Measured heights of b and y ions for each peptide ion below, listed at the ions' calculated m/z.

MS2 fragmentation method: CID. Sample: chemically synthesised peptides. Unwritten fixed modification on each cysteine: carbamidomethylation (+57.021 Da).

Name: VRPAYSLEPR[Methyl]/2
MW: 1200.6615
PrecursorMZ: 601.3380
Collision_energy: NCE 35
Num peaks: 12
189.1346 4 y1
256.1768 7 b2
286.1874 59 y2
473.7533 4 y8++
507.2744 1 b9++
528.3140 1 y4
615.3461 2 y5
778.4094 2 y6
787.4461 3 b7
916.4887 100 b8
946.4993 35 y8
1013.5414 2 b9

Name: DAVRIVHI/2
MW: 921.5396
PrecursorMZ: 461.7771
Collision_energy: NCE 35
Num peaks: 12
187.0713 2 b2
269.1608 19 y2
368.2292 5 y3
396.2298 100 b7++
404.2636 22 y7++
442.2408 3 b4
481.3133 1 y4
555.3250 6 b5
637.4144 4 y5
654.3933 64 b6
736.4828 2 y6
791.4523 11 b7

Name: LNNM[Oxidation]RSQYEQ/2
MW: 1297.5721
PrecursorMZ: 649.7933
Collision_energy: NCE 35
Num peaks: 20
228.1343 4 b2
276.1190 18 y2
323.1605 1 b5++
342.1772 7 b3
405.6907 7 y6++
439.1823 39 y3
489.2126 9 b4
512.2375 18 b8++
536.2299 30 y8++
567.2409 31 y4
576.7587 40 b9++
593.2513 33 y9++
645.3137 6 b5
732.3458 15 b6
810.3741 9 y6
860.4043 58 b7
957.4095 4 y7
1023.4677 81 b8
1071.4524 42 y8
1152.5103 100 b9

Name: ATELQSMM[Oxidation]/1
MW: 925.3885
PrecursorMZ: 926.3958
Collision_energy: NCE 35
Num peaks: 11
297.0937 6 y2
302.1347 6 b3
384.1258 12 y3
415.2187 22 b4
512.1843 31 y4
543.2773 45 b5
625.2684 37 y5
630.3093 36 b6
754.3110 12 y6
761.3498 100 b7
855.3586 2 y7

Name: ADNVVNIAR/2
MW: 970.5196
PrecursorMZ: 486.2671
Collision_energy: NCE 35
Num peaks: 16
175.1190 4 y1
187.0713 3 b2
246.1561 13 y2
301.1143 9 b3
359.2401 6 y3
393.2350 13 y7++
400.1827 47 b4
450.7485 2 y8++
473.2831 34 y4
499.2511 10 b5
572.3515 100 y5
613.2940 3 b6
671.4199 9 y6
726.3781 5 b7
785.4628 7 y7
797.4152 4 b8

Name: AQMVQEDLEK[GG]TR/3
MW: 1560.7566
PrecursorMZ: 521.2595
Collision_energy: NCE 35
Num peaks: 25
175.1190 4 y1
200.1030 19 b2
259.6559 1 y3++
276.1666 5 y2
324.1772 1 y4++
331.1435 12 b3
380.7192 9 y5++
430.2119 6 b4
438.2327 5 y6++
502.7540 17 y7++
518.3045 1 y3
558.2704 8 b5
566.7833 11 y8++
616.3175 22 y9++
643.8059 2 b10++
647.3471 7 y4
681.8377 100 y10++
687.3130 2 b6
694.3297 2 b11++
745.8670 1 y11++
760.4312 3 y5
802.3400 4 b7
875.4581 2 y6
915.4241 1 b8
1004.5007 1 y7

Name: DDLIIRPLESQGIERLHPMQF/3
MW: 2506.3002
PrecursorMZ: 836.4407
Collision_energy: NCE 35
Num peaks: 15
294.1448 2 y2
522.2381 11 y4
721.8641 2 y12++
726.4145 1 b6
772.3810 3 y6
868.4705 4 b15++
925.0125 9 b16++
936.5513 5 b8
969.5043 1 y16++
993.5420 100 b17++
1026.0464 3 y17++
1057.5248 1 y8
1065.5939 2 b9
1082.5884 2 y18++
1107.5886 19 b19++

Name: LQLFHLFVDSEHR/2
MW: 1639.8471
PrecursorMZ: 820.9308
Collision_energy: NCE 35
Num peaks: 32
242.1499 6 b2
312.1779 20 y2
355.2340 16 b3
371.6776 2 y6++
376.7263 5 b6++
441.2205 2 y3
450.2605 1 b7++
501.7538 3 y8++
502.3024 7 b4
528.2525 73 y4
557.3082 2 b9++
570.2833 20 y9++
600.8242 6 b10++
639.3613 34 b5
643.2794 45 y5
665.3455 4 b11++
700.3595 39 y11++
733.8750 5 b12++
742.3478 38 y6
752.4454 63 b6
764.3888 17 y12++
889.4163 100 y7
899.5138 29 b7
998.5822 19 b8
1002.5003 89 y8
1113.6091 54 b9
1139.5592 62 y9
1200.6411 3 b10
1286.6277 19 y10
1329.6837 14 b11
1399.7117 13 y11
1466.7427 11 b12

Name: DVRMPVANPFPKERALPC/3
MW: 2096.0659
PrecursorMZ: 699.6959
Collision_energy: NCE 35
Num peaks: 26
276.1013 21 y2
371.2037 5 b3
442.2263 7 b8++
485.7606 14 y8++
490.7527 19 b9++
502.2442 2 b4
564.2869 2 b10++
599.2970 5 b5
607.8212 9 y10++
612.8134 5 b11++
616.3235 5 y5
664.8427 7 y11++
741.3821 2 b13++
745.3661 7 y6
769.4025 14 b7
798.4218 9 y14++
819.4327 2 b14++
854.9512 12 b15++
863.9420 7 y15++
873.4611 7 y7
883.4454 53 b8
911.4933 70 b16++
970.5139 100 y8
1117.5823 2 y9
1127.5667 12 b10
1214.6350 5 y10

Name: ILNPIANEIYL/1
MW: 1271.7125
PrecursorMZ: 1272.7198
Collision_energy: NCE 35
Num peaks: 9
551.3552 6 b5
622.3923 15 b6
722.3719 3 y6
736.4352 7 b7
865.4778 40 b8
932.5088 39 y8
978.5618 100 b9
1046.5516 11 y9
1141.6252 84 b10

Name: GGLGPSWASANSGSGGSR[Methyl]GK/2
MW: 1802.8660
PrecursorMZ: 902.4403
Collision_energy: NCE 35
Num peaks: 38
285.1557 1 b4
374.2510 1 y3
382.2085 2 b5
461.2831 2 y4
469.2405 4 b6
496.2494 1 y11++
518.3045 4 y5
539.7654 2 y12++
575.3260 9 y6
655.3198 7 b7
662.3580 10 y7
668.3237 10 y14++
711.8397 2 y15++
719.3795 15 y8
726.3569 9 b8
760.3660 63 y16++
788.8768 100 y17++
800.8768 2 b18++
806.4115 23 y9
813.3890 1 b9
829.3875 7 b19++
845.4188 34 y18++
873.9295 2 y19++
884.4261 40 b10
920.4544 27 y10
991.4915 27 y11
998.4690 2 b11
1078.5236 80 y12
1085.5011 3 b12
1142.5225 3 b13
1149.5607 61 y13
1229.5546 3 b14
1286.5760 1 b15
1335.6400 16 y14
1422.6720 4 y15
1430.6295 1 b17
1519.7249 5 y16
1576.7462 2 y17

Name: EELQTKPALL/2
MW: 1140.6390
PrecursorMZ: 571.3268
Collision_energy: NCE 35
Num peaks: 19
245.1860 21 y2
259.0925 25 b2
372.1765 17 b3
385.7422 4 y7++
413.2758 100 y4
442.2842 53 y8++
449.2375 3 b8++
500.2351 26 b4
505.7795 10 b9++
506.8055 64 y9++
541.3708 78 y5
601.2828 23 b5
642.4185 74 y6
729.3777 17 b6
770.4771 21 y7
883.5612 21 y8
897.4677 4 b8
1010.5517 4 b9
1012.6037 9 y9